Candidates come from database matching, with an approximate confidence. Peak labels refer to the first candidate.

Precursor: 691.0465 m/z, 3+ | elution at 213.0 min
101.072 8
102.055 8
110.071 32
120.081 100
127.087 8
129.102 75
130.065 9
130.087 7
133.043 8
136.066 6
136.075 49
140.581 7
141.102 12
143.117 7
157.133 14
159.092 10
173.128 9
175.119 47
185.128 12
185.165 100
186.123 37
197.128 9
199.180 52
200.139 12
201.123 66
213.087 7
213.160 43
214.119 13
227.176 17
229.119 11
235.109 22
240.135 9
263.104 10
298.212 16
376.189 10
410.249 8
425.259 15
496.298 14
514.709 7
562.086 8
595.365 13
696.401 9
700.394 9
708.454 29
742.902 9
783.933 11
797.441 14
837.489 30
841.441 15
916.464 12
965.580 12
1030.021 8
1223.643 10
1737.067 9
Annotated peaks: 175.119 y_1 +R | 425.259 y_3 +HL | 496.298 y_4 +A | 595.365 y_5 +V | 708.454 y_6 +L | 837.489 y_7 +E | 965.580 y_8 +K | 213.160 b_2 +VL | 410.249 y_7-H2O^2 | 185.165 a_2 | 199.180 int(LL-CO) | 201.123 int(LD-CO) | 227.176 int(LL) | 229.119 int(LD) | 235.109 int(DF-CO) | 263.104 int(DF) | 102.055 E immonium | 110.071 H immonium | 120.081 F immonium
Top candidate: VLLDFLM[Oxidation]EEKELVAHLR
Match confidence: 0.99
PTMs: oxidation on M7
Elemental formula: C94H155N23O27S
Theoretical neutral mass: 2070.1183 Da
Mass error: -0.3 ppm
Bonds covered: 8 of 16
Protein: Gamma-tubulin complex component 2 (TUBGCP2, Q9BSJ2)
Precursor neutral mass: 2070.118 Da

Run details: Sampled organism(s): Homo sapiens. Sample conditions: material: primary fibroblasts; treatment: untreated control; extract: nuclear protein fraction; method: LC-MS/MS Q Exactive, data-dependent, label-free. Digest: trypsin. Fragment ions were generated by HCD.